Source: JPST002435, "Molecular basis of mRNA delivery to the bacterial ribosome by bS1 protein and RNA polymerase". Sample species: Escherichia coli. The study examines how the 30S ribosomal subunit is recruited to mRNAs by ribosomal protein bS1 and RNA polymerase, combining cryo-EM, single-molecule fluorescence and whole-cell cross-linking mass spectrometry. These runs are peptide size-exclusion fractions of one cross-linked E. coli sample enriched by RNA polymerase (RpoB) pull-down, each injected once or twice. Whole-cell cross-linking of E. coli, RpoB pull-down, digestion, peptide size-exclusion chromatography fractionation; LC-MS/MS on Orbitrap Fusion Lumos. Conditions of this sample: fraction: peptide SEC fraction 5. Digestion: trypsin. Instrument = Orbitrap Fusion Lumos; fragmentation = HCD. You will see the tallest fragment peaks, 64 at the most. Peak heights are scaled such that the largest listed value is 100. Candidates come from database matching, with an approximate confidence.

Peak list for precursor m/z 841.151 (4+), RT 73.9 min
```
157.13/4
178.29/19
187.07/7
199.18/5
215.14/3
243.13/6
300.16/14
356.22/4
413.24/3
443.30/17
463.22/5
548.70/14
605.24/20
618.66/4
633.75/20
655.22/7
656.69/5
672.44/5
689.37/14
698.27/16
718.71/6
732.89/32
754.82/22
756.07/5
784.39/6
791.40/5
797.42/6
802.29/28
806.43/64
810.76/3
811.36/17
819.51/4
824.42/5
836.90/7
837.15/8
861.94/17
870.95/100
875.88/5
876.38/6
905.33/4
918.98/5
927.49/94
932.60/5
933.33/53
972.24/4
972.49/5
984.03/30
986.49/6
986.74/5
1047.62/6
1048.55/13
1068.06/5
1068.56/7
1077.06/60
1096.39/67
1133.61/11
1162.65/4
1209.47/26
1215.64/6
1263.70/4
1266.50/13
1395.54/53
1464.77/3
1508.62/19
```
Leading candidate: C[+39.9949]SDHTAFMYLGELIEFSNTDDLFTKPAKK, leaning, 70%
Identified fragments:
- 187.07: internal-GE
- 215.14: internal-EL-CO
- 243.13: internal-EL
- 300.16: internal-LGE
- 356.22: internal-ELI
- 413.24: internal-LGEL
- 443.30: y4
- 463.22: internal-YLGE
- 548.70: b9²⁺
- 605.24: b10²⁺
- 618.66: y16³⁺
- 633.75: b11²⁺
- 655.22: b6
- 672.44: y6
- 689.37: y12²⁺
- 698.27: b12²⁺
- 732.89: y13²⁺
- 754.82: b13²⁺
- 756.07: y20³⁺
- 797.42: y14-H2O²⁺
- 802.29: b7
- 806.43: y14²⁺
- 811.36: b14²⁺
- 819.51: y7
- 836.90: precursor-NH3⁴⁺
- 837.15: precursor-NH3⁴⁺ iso1
- 861.94: y15-H2O²⁺
- 870.95: y15²⁺
- 875.88: b15²⁺
- 876.38: b15²⁺ iso1
- 905.33: a8
- 918.98: y16-NH3²⁺
- 927.49: y16²⁺
- 932.60: y8
- 933.33: b8
- 984.03: y17²⁺
- 1047.62: y9
- 1048.55: y18²⁺
- 1068.06: y19-H2O²⁺
- 1068.56: y19-NH3²⁺
- 1077.06: y19²⁺
- 1096.39: b9
- 1133.61: y20²⁺
- 1162.65: y10
- 1209.47: b10
- 1263.70: y11
- 1266.50: b11
- 1395.54: b12
- 1464.77: y13
- 1508.62: b13